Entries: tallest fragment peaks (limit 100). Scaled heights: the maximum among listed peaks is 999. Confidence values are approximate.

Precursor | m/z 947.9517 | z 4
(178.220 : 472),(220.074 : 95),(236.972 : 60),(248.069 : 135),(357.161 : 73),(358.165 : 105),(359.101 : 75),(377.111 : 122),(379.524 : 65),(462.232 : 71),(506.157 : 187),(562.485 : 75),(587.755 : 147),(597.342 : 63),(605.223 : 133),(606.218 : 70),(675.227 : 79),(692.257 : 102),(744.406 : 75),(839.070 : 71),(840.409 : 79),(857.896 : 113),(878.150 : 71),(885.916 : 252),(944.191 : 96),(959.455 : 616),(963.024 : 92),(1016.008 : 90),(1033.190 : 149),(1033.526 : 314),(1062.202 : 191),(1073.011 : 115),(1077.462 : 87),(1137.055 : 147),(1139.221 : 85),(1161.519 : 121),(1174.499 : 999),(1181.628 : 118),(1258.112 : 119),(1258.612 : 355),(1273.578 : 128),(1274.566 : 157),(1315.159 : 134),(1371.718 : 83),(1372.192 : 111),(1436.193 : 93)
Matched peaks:
m/z 462.232: y4
m/z 1077.462: y10
m/z 1174.499: y11 +P
m/z 587.755: y11^2
m/z 1273.578: y12 +V
m/z 885.916: y17^2
m/z 959.455: y18^2 +F
m/z 1016.008: y19^2 +I
m/z 1073.011: y20^2 +N
m/z 1137.055: y21^2 +Q
m/z 1258.112: y22^2 +K(gg)
m/z 839.070: y22^3
m/z 1033.190: y27^3
m/z 1062.202: y28^3 +S
m/z 248.069: b2 +C(cam)S
m/z 377.111: b3 +E
m/z 506.157: b4 +E
m/z 605.223: b5 +V
m/z 692.257: b6 +S
m/z 1274.566: b11
m/z 1258.612: b21^2
m/z 359.101: b3-H2O
m/z 220.074: a2
m/z 357.161: int PMQ
m/z 358.165: int EEV
m/z 1033.526: y27^3 13C
Call: C(cam)SEEVSPMQLIK(gg)QNIFGPSQKVPGGEQEDAESR
Certainty: 0.90
Modifications: carbamidomethylation on C1 and a diglycine remnant of ubiquitin on K12
Molecular formula: C158H254N46O58S2
Calculated monoisotopic mass: 3787.7782 Da
Precursor error: -0.1 ppm
Intensity explained: 70%
Backbone bonds with an ion: 15 of 32
From protein: E3 ubiquitin-protein ligase RNF213 (RNF213, Q63HN8)
Location: 3008-3040
Order not shown by the fragments: C1-S2, P7-I11, G17-K21, G24-D29, A30-R33

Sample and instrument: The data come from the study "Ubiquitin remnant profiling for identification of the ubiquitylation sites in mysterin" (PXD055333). The biological source of the sample is Homo sapiens. Sample details: strain: HEK293T; material: cells; genotype: mysterin wild type overexpression; extract: K-ε-GG ubiquitin remnant peptide enrichment. The sample was digested using trypsin. Instrument: Orbitrap Fusion Lumos, HCD.